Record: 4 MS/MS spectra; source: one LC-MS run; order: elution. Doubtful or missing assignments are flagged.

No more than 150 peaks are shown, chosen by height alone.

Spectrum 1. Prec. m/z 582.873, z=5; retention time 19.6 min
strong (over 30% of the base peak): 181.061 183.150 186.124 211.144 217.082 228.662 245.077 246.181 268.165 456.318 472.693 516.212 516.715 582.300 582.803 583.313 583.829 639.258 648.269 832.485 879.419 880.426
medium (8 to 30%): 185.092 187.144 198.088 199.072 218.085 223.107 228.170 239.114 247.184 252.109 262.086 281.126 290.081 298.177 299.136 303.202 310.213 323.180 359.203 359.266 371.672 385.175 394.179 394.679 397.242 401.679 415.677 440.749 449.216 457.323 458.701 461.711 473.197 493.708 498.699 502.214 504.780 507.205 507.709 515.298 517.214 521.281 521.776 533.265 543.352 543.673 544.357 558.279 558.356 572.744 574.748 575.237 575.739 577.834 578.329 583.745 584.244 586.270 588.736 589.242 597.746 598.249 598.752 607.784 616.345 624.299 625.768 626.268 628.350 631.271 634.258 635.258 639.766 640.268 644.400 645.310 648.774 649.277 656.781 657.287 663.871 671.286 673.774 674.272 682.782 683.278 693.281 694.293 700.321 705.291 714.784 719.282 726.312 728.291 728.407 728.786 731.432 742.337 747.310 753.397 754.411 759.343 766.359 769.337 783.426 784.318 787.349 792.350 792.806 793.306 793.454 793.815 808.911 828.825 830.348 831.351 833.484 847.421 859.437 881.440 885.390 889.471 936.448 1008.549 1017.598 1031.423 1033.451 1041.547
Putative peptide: DEYERHNSYTC(cam)EATHK(cam)TSTSPIVK
Confidence: 0.80
Close rivals: DEYERHNSYTC(cam)EATH(cam)KTSTSPIVK - 0.05
Same sequence; the site is what is uncertain.
Fragment assignments (best match):
- PI-CO internal, 183.150
- SP internal, 185.092
- PI internal, 211.144
- a2, 217.082
- a2 13C, 218.085
- y2-H2O, 228.170
- y4++, 228.662
- TH internal, 239.114
- b2, 245.077
- y2, 246.181
- y2 13C, 247.184
- HN internal, 252.109
- TC(cam) internal, 262.086
- C(cam)E internal, 290.081
- SPI internal, 298.177
- PIV internal, 310.213
- y3, 359.266
- b6++, 415.677
- YER internal, 449.216
- y4, 456.318
- y4 13C, 457.323
- b7++, 472.693
- b7++ 13C, 473.197
- b8-H2O++, 507.205
- b8-H2O++ 13C, 507.709
- b8++, 516.212
- b8++ 13C, 516.715
- b8++ 13C2, 517.214
- y5, 543.352
- y5 13C, 544.357
- y10++, 577.834
- b9-H2O++, 588.736
- b9-H2O++ 13C, 589.242
- b9++, 597.746
- b9++ 13C, 598.249
- b9++ 13C2, 598.752
- y11++, 628.350
- b10-H2O++, 639.258
- y6, 644.400
- b10++, 648.269
- b10++ 13C, 648.774
- b10++ 13C2, 649.277
- y12++, 663.871
- b5, 693.281
- b11-H2O++, 719.282
- b11++, 728.291
- y13++, 728.407
- b11++ 13C, 728.786
- y7, 731.432
- b12++, 792.806
- b12++ 13C, 793.306
- b12++ 13C2, 793.815
- b6, 830.348
- b6 13C, 831.351
- y8, 832.485
- y8 13C, 833.484
- y9, 1017.598
- b8, 1031.423

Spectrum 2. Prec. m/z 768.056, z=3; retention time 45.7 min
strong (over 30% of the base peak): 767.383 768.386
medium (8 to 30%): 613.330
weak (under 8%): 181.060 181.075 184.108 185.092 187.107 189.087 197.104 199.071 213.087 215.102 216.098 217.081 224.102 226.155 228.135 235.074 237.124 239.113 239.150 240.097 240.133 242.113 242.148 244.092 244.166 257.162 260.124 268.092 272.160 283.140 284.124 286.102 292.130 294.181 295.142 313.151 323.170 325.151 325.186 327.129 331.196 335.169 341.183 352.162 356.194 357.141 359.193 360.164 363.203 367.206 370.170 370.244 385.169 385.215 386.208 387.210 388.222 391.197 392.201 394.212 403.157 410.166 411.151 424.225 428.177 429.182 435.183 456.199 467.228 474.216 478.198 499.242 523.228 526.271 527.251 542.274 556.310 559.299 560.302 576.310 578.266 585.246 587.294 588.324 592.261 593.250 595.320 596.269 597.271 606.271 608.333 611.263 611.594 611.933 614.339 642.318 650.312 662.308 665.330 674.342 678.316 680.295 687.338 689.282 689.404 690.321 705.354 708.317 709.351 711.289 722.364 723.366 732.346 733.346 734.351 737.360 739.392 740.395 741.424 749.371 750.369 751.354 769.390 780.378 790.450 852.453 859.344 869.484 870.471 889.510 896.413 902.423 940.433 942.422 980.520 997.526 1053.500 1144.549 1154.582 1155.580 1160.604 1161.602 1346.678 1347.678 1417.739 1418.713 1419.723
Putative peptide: (+26)-ASQDVSTAVAWYQQKPGQSPK
Confidence: 0.85
Explained intensity: 20%
Fragment assignments:
- b2, 185.092
- y2-H2O, 226.155
- STA-H2O internal, 242.113
- AVA internal, 242.148
- y2, 244.166
- STA internal, 260.124
- TAV internal, 272.160
- PGQ internal, 283.140
- b3-H2O, 295.142
- b3, 313.151
- y3, 331.196
- VSTA internal, 359.193
- PGQS internal, 370.170
- b4-H2O, 410.166
- b4-NH3, 411.151
- b4, 428.177
- b4 13C, 429.182
- PGQSP internal, 467.228
- y5-NH3, 499.242
- b5, 527.251
- y6-H2O, 595.320
- b6-H2O, 596.269
- b6-H2O 13C, 597.271
- y6, 613.330
- y6 13C, 614.339
- y11-NH3++, 665.330
- y7, 741.424
- y8-NH3, 852.453
- y8, 869.484
- y9-NH3, 980.520
- y9, 997.526
- y10, 1160.604
- y10 13C, 1161.602
- y11, 1346.678
- y11 13C, 1347.678
- y12, 1417.739

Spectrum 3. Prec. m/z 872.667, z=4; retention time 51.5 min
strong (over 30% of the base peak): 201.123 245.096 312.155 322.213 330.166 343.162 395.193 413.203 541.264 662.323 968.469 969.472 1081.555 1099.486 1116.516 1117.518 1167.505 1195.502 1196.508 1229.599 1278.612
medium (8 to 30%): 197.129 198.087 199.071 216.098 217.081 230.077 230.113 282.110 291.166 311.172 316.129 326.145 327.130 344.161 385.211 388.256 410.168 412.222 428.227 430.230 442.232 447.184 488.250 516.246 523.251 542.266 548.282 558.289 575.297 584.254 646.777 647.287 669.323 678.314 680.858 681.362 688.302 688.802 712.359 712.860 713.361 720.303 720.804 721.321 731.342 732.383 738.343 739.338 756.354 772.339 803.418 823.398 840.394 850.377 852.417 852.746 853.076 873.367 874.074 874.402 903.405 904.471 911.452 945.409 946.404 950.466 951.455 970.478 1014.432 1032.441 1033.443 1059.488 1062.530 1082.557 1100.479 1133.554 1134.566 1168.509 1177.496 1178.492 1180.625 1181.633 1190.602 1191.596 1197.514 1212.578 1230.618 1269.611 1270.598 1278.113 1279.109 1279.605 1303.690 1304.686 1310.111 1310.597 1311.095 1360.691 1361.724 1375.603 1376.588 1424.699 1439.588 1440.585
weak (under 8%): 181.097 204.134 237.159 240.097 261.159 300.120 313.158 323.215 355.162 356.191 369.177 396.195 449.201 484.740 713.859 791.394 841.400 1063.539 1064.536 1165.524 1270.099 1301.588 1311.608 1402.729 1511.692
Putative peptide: (+26)-LGDTQQSIPGNEERFDSYPM(ox)VLGAQHFHSGK
Confidence: 0.80
Close rivals: (+26)-LGDTQQSIP(ox)GNEERFDSYPMVLGAQHFHSGK - 0.05
Same sequence; the site is what is uncertain.
Fragment assignments (best match):
- b2, 197.129
- y2, 204.134
- y3, 291.166
- b3, 312.155
- b3 13C, 313.158
- PM(ox)V internal, 344.161
- a4, 385.211
- b4-H2O, 395.193
- b4-H2O 13C, 396.195
- b4, 413.203
- y4, 428.227
- y9++, 484.740
- b5-H2O, 523.251
- b5, 541.264
- b5 13C, 542.266
- y5, 575.297
- b6, 669.323
- y6, 712.359
- b7-H2O, 738.343
- b7, 756.354
- b8-NH3, 852.417
- y8, 911.452
- y9-H2O, 950.466
- y9-NH3, 951.455
- y9, 968.469
- y9 13C, 969.472
- y9 13C2, 970.478
- y28+++, 1059.488
- y10, 1081.555
- y10 13C, 1082.557
- y11, 1180.625
- y11 13C, 1181.633
- y23-CH4SO++, 1278.113
- y23-CH4SO++ 13C, 1278.612
- y23-CH4SO++ 13C2, 1279.109
- y23-CH4SO++ 13C3, 1279.605
- y23-NH3++, 1301.588
- y23++, 1310.111
- y13, 1424.699

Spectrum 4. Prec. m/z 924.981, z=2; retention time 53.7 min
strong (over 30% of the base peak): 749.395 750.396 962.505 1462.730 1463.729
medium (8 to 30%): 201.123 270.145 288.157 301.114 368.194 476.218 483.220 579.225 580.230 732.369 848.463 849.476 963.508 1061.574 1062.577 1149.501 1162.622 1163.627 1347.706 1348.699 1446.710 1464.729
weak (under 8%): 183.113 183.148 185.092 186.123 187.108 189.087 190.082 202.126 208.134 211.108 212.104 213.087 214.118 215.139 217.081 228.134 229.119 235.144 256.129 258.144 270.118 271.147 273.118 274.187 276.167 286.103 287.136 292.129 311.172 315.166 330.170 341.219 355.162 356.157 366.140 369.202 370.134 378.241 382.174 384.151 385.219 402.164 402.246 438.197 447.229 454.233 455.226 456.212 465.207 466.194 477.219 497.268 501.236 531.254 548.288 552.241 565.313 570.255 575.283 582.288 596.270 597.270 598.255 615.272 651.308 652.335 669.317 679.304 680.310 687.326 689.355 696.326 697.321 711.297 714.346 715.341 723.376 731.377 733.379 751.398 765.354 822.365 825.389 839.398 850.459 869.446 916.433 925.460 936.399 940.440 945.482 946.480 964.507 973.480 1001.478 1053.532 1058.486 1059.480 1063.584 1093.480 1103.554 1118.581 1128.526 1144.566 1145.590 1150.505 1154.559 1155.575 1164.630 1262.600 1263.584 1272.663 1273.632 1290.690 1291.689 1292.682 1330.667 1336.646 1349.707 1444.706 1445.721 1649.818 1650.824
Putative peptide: SISVN(deam)GQTVNVPSYQVR
Confidence: 0.99
Explained intensity: 66%
Fragment assignments:
- b2-H2O, 183.113
- PS internal, 185.092
- VN-CO internal, 186.123
- SV internal, 187.108
- b2, 201.123
- b2 13C, 202.126
- VN internal, 214.118
- QV internal, 228.134
- b3-H2O, 270.145
- b3-H2O 13C, 271.147
- y2, 274.187
- GQT internal, 287.136
- b3, 288.157
- YQ internal, 292.129
- N(deam)GQ internal, 301.114
- NVP internal, 311.172
- TVN internal, 315.166
- y3-NH3, 385.219
- N(deam)GQT internal, 402.164
- y3, 402.246
- PSYQ internal, 476.218
- PSYQ internal 13C, 477.219
- y4-NH3, 548.288
- y4, 565.313
- PSYQV internal, 575.283
- y5, 652.335
- b7-H2O, 669.317
- b7, 687.326
- y6-H2O, 731.377
- y6-NH3, 732.369
- y6-NH3 13C, 733.379
- y6, 749.395
- y6 13C, 750.396
- y6 13C2, 751.398
- y7, 848.463
- y8-NH3, 945.482
- y8, 962.505
- y8 13C, 963.508
- y8 13C2, 964.507
- y9, 1061.574
- y9 13C, 1062.577
- y9 13C2, 1063.584
- y10-NH3, 1145.590
- y10, 1162.622
- y10 13C, 1163.627
- y10 13C2, 1164.630
- y11-H2O, 1272.663
- y11, 1290.690
- y11 13C, 1291.689
- y11 13C2, 1292.682
- y12-NH3, 1330.667
- y12, 1347.706
- y12 13C, 1348.699
- y12 13C2, 1349.707
- y13-H2O, 1444.706
- y13, 1462.730
- y13 13C, 1463.729
- y13 13C2, 1464.729

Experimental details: The peptides come from proteins digested with trypsin. Note that the data were acquired on Q Exactive with HCD fragmentation.